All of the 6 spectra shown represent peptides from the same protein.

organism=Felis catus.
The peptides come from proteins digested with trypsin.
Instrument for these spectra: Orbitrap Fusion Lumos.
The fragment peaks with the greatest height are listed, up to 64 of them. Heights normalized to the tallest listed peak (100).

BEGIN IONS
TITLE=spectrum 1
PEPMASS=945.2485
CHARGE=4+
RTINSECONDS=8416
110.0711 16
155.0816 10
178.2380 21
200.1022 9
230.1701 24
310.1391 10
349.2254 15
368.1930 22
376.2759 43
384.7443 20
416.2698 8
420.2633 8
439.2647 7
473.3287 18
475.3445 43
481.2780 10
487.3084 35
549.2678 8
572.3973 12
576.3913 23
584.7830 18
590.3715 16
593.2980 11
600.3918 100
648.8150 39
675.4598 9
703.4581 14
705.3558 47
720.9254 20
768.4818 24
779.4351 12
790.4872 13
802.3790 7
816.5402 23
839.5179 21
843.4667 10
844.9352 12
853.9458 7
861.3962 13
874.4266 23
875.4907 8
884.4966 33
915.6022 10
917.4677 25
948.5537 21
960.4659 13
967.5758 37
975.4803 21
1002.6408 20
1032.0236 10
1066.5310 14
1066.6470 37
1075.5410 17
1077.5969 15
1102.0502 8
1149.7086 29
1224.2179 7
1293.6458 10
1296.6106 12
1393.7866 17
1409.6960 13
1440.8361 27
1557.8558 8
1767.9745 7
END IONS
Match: (tmt)-MEGGGAEVHAQLPSLEGGLSAPGVNLEGTDVSLK(tmt)
Confidence in the match: 99%
Interpreted peaks: y1 at 376.2759, y3 at 576.3913, y4 at 675.4598, y5 at 790.4872, y7 at 948.5537, y8 at 1077.5969, y13 at 1557.8558, y13(2+) at 779.4351, b7 at 861.3962, b8 at 960.4659, b9(2+) at 549.2678, b10(2+) at 584.7830, b11 at 1296.6106, b11(2+) at 648.8150, b12 at 1409.6960, b12(2+) at 705.3558, b15(2+) at 853.9458, b18(2+) at 975.4803, b19(2+) at 1032.0236, b20(2+) at 1075.5410, b15-H2O(2+) at 844.9352, b20-H2O(2+) at 1066.5310, b21-H2O(2+) at 1102.0502, PGVN internal at 368.1930, PGVNL internal at 481.2780, imm. H at 110.0711, cleaved tag at 230.1701

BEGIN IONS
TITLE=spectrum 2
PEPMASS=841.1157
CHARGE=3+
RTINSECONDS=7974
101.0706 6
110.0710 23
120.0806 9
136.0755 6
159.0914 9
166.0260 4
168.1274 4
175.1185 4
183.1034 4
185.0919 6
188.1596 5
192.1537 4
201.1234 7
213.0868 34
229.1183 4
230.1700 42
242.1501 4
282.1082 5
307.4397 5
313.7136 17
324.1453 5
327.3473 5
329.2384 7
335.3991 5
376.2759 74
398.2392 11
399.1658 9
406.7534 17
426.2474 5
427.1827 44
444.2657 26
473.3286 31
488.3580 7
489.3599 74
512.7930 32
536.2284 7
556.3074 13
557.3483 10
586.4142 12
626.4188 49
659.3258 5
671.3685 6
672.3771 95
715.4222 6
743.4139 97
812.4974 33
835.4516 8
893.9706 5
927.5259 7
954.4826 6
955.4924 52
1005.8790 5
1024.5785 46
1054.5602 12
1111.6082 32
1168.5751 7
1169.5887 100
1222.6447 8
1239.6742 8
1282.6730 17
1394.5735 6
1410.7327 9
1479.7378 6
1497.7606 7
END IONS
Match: (tmt)-VDIDAPDVDIQSPDWHLK(tmt)
Confidence in the match: 99%
Interpreted peaks: y1 at 376.2759, y2 at 489.3599, y3 at 626.4188, y3(2+) at 313.7136, y4 at 812.4974, y4(2+) at 406.7534, y5 at 927.5259, y6 at 1024.5785, y6(2+) at 512.7930, y7 at 1111.6082, y7(2+) at 556.3074, y8 at 1239.6742, b1 at 329.2384, b2 at 444.2657, b3 at 557.3483, b4 at 672.3771, b5 at 743.4139, b7 at 955.4924, b8 at 1054.5602, b9 at 1169.5887, b10 at 1282.6730, b11 at 1410.7327, b12 at 1497.7606, y4-NH3(2+) at 398.2392, y8-NH3 at 1222.6447, a5 at 715.4222, SP internal at 185.0919, DI-CO internal at 201.1234, PD internal at 213.0868, DI internal at 229.1183, IQ internal at 242.1501, WH internal at 324.1453, PDW internal at 399.1658, PDVD internal at 427.1827, PDWH internal at 536.2284, imm. Q at 101.0706, imm. H at 110.0710, imm. W at 159.0914, cleaved tag at 230.1700

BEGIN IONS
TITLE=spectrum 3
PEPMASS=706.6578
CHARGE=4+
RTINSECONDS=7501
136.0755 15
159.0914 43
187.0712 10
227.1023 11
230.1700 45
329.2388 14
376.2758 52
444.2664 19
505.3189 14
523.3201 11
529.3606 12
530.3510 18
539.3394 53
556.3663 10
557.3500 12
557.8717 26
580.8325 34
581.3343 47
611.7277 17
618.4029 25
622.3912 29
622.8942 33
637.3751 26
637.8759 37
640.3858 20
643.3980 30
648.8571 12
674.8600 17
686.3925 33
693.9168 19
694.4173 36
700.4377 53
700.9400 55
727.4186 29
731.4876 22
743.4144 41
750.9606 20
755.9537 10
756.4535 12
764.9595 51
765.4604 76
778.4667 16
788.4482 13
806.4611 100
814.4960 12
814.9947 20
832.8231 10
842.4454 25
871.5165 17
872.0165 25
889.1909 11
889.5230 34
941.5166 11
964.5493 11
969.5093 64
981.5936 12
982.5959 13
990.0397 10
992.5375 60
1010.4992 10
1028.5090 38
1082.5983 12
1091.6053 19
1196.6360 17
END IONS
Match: (tmt)-VDIEGPEINVEGVEGGLK(tmt)GPK(tmt)
Confidence in the match: 99%
Interpreted peaks: y1 at 376.2758, y3 at 530.3510, y6(2+) at 529.3606, y7(2+) at 557.8717, y8(2+) at 622.3912, y10(2+) at 700.4377, y11(2+) at 764.9595, y12(2+) at 814.4960, y13(2+) at 871.5165, b1 at 329.2388, b2 at 444.2664, b3 at 557.3500, b4 at 686.3925, b5 at 743.4144, b7 at 969.5093, b8 at 1082.5983, b9 at 1196.6360, y11-H2O(2+) at 755.9537, b3-H2O at 539.3394, a7 at 941.5166, cleaved tag at 230.1700, y8(2+) M+1 at 622.8942, y10(2+) M+1 at 700.9400, y11-H2O(2+) M+1 at 756.4535, y11(2+) M+1 at 765.4604, y12(2+) M+1 at 814.9947, y13(2+) M+1 at 872.0165
Probably co-isolated: (tmt)-VLNSYWVGEDSTYK(tmt), 3+, precursor 707.04. Ions: b3 at 556.3663, y3 at 640.3858, b4 at 643.3980, y4 at 727.4186, b5 at 806.4611, y5 at 842.4454, b6 at 992.5375, y7 at 1028.5090, b7 at 1091.6053

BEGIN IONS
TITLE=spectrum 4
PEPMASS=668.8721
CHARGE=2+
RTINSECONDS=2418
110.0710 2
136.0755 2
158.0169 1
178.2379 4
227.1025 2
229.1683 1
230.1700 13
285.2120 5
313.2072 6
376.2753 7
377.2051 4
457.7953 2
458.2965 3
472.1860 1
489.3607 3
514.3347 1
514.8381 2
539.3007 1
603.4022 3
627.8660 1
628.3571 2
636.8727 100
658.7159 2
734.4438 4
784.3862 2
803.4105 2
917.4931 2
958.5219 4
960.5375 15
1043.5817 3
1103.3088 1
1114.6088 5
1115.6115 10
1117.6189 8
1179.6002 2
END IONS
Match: (tmt)-M(ox)PEMNIK(tmt)
Confidence in the match: 99%
Interpreted peaks: y1 at 376.2753, y2 at 489.3607, y3 at 603.4022, y4 at 734.4438, y6 at 960.5375, b1 at 377.2051, b3-CH4SO at 539.3007, b5-CH4SO at 784.3862, p-CH4SO(2+) at 636.8727, cleaved tag at 230.1700

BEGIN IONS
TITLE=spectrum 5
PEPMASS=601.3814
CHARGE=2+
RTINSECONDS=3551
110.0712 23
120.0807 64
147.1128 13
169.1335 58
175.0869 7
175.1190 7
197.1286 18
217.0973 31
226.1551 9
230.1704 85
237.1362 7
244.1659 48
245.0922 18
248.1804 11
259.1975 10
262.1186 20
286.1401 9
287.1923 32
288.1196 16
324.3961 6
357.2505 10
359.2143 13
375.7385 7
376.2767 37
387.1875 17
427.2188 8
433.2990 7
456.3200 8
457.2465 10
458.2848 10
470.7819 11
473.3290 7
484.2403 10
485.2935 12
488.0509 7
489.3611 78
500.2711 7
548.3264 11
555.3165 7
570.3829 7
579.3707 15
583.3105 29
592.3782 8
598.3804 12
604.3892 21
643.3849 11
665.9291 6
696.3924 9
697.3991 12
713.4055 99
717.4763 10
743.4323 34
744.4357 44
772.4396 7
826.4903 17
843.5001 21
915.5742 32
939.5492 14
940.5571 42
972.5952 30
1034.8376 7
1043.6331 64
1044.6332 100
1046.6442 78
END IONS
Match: (tmt)-GPTLDIK(tmt)
Confidence in the match: 98%
Interpreted peaks: y1 at 376.2767, y2 at 489.3611, y3 at 604.3892, y4 at 717.4763, y6 at 915.5742, b1 at 287.1923, b3 at 485.2935, b4 at 598.3804, b5 at 713.4055, b6 at 826.4903, a1 at 259.1975, a4 at 570.3829, p-H2O(2+) at 592.3782, PTLD internal at 427.2188, cleaved tag at 230.1704

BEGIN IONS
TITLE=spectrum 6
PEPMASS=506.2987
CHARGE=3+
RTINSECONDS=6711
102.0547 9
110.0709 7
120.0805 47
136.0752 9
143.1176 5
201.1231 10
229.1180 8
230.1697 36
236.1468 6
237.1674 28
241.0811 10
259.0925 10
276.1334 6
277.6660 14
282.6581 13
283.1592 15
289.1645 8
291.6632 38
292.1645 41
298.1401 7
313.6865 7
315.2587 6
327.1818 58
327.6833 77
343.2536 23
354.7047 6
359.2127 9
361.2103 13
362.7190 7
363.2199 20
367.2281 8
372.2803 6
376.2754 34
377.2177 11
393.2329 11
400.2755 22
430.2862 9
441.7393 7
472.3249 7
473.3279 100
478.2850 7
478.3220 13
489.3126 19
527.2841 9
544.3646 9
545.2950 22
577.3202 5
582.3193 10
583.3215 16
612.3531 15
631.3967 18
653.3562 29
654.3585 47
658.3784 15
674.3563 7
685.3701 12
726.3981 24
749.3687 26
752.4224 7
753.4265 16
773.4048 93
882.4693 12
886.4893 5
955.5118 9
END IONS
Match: (tmt)-MPSLDISAPK(tmt)
Confidence in the match: 99%
Interpreted peaks: y1 at 376.2754, y2 at 473.3279, y2(2+) at 237.1674, y3 at 544.3646, y4 at 631.3967, b1 at 361.2103, b3 at 545.2950, b4 at 658.3784, b5 at 773.4048, b6 at 886.4893, y7-NH3(2+) at 478.2850, b3-H2O at 527.2841, b7-H2O at 955.5118, cleaved tag at 230.1697

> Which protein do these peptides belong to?
AHNAK nucleoprotein (AHNAK, A0ABI8ARF9).